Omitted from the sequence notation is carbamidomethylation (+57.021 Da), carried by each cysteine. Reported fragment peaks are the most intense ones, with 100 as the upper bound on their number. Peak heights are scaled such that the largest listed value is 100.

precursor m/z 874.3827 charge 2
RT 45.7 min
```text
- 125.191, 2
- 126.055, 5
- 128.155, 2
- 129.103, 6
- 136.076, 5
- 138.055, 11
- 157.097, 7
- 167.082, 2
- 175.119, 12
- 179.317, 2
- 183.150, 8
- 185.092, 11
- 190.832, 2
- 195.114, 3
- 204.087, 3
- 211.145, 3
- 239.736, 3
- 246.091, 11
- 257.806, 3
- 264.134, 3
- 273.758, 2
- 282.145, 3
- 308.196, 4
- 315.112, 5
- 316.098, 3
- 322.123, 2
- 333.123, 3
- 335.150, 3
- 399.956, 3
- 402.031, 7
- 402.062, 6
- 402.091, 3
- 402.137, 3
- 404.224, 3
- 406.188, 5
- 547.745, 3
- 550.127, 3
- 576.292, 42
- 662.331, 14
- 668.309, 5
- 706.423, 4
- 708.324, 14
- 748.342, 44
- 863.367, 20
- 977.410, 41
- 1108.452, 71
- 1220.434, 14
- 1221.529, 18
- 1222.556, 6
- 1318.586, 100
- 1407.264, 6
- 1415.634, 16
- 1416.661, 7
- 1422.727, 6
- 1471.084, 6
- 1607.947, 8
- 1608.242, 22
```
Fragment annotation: 157.097 -> internal SP-CO, 167.082 -> internal SP-H2O, 175.119 -> y1, 183.150 -> internal PI-CO, 185.092 -> internal SP, 195.114 -> internal PP, 211.145 -> internal PI, 246.091 -> b2, 264.134 -> internal SPP-H2O, 282.145 -> internal SPP, 308.196 -> internal PPI, 315.112 -> b3-H2O, 316.098 -> b3-NH3, 333.123 -> b3, 335.150 -> y2, 406.188 -> y3, 576.292 -> y5, 668.309 -> internal PPIMND, 708.324 -> y13^2+, 748.342 -> y7, 863.367 -> y8, 977.410 -> y9, 1108.452 -> y10, 1221.529 -> y11, 1318.586 -> y12, 1415.634 -> y13
Match: MNSPPIMNDGDGLACR
Assignment confidence: 99%
Also possible: none in contention
Mods: only the fixed ones; Precursor mass error: +1.2 ppm; Intensity explained: 72%; Cleavages seen: 12 of 15

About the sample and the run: Origin (species): Schistosoma mansoni. Recorded for this sample: material: esophageal fragment; time: adult, 45 days after mouse infection. The protease here was trypsin.